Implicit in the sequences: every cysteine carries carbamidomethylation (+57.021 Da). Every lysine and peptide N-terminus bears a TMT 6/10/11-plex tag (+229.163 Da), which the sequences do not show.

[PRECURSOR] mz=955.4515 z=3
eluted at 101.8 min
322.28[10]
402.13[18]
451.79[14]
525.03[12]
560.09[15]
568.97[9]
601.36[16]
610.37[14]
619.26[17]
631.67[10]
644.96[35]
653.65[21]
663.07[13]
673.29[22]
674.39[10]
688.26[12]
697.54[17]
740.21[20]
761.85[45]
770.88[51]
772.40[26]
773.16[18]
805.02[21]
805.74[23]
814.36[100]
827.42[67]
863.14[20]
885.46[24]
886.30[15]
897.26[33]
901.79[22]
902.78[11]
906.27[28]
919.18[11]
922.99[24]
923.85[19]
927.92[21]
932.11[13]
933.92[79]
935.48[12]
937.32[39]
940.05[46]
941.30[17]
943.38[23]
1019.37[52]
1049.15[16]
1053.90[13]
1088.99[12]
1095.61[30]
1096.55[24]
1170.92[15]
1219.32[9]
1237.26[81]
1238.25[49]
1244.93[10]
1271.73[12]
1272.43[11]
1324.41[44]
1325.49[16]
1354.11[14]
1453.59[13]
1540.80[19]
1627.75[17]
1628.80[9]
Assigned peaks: 740.21 = y6; 827.42 = y7 +S; 940.05 = y8 +I; 1453.59 = y13; 1088.99 = y20++; 688.26 = b4; 402.13 = b5++ +D; 451.79 = b6++ +V; 1049.15 = b7 +F; 525.03 = b7++; 568.97 = b8++ +S; 863.14 = b14++; 906.27 = b15++ +S; 1019.37 = b17++ +II; 1170.92 = b20++ +SSE; 1271.73 = b22++ +SD; 897.26 = b15-H2O++; 1053.90 = b18-H2O++; 619.26 = b9++ or y11++; 653.65 = y12-H2O++ or b10-H2O++; 663.07 = y12++ or b10++; 761.85 = b12-H2O++ or y14-H2O++; 770.88 = y14++ or b12++; 814.36 = y15++ or b13++; 1219.32 = b9-H2O or y11-H2O; 1237.26 = y11 or b9; 1324.41 = y12 or b10; 1627.75 = y15 or b13
Proposed sequence: TYHGDVFSTSSESPSIISSESDFR (high)
Modified residues: only the fixed ones | Elemental formula: C121[13C]4H187N30[15N]O46 | Mass error: -0.8 ppm | Explained intensity: 52% | Observed mass: 2863.333 Da

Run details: organism=Homo sapiens. Experimental condition: run type: fraction series; material: hiPSC-derived pancreatic endocrine cells and adult pancreatic islets (mixed in TMT pool); extract: basic pH reversed-phase peptide fraction. The protease here was trypsin. The fragmentation method was CID, and the measurements were made on Orbitrap Fusion. Fragment masses are of low resolution, good to about 0.5 m/z.